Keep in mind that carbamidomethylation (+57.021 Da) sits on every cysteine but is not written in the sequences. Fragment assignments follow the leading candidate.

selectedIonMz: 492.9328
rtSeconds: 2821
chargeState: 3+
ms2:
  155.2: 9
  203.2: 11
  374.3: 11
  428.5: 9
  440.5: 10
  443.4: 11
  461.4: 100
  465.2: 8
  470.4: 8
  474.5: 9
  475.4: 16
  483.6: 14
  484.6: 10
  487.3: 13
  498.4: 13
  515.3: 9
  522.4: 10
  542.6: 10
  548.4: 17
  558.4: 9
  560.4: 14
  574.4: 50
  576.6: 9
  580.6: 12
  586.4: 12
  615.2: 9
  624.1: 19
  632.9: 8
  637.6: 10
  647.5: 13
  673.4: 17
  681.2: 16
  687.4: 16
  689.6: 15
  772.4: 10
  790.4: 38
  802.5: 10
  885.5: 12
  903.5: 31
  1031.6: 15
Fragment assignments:
374.3,y3 +QAR
461.4,y4 +S
574.4,y5 +I
687.4,y6 +L
802.5,y7 +D
1031.6,y10 +SAA
580.6,y11^2 +K
624.1,y12^2 +S
689.6,y13^2 +M
790.4,b8
903.5,b9 +L
515.3,b5-H2O
772.4,b8-H2O
885.5,b9-H2O
443.4,b9-H2O^2
203.2,a2
487.3,precursor-H2O^3
Top hit: VMSKSAADLISQAR
Match confidence: 0.99
Elemental formula: C61H109N19O21S; Calculated monoisotopic mass: 1475.7766 Da; Share of listed intensity explained: 59%; Species: Pogona vitticeps; Neutral mass: 1475.777 Da

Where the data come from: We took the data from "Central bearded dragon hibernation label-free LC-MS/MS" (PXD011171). Sample species: Pogona vitticeps. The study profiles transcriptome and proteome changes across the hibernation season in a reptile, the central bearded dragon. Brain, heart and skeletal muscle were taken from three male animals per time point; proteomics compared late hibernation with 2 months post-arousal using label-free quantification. Proteins were subjected to digestion with trypsin. The mass spectrometer was Orbitrap Fusion Lumos. The fragment scans are low resolution (about ±0.5 m/z).